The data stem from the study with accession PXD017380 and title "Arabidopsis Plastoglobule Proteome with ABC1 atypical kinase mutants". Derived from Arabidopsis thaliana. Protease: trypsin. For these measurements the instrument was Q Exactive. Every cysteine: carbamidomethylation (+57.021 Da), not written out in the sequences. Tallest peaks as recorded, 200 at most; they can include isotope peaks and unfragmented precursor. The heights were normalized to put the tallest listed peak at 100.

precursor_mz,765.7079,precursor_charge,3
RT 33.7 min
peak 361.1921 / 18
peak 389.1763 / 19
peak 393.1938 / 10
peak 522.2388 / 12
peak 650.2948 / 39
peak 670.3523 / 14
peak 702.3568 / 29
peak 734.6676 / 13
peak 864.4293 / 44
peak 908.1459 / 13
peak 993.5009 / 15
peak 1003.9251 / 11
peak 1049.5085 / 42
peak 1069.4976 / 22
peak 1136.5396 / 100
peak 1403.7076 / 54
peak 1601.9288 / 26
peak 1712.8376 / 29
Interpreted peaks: 361.19 is b3, 393.19 is y3, 522.24 is y4, 650.29 is y5, 702.36 is y13++, 864.43 is y7, 1049.51 is y9, 1136.54 is y10, 1403.71 is y13
ID: NFVGQASTSPGISGQTIQESMR 0.90
Elemental formula: C95H155N29O35S | Calculated monoisotopic mass: 2294.0961 Da | Mass error: +2.5 ppm | Precursor neutral mass: 2294.102 Da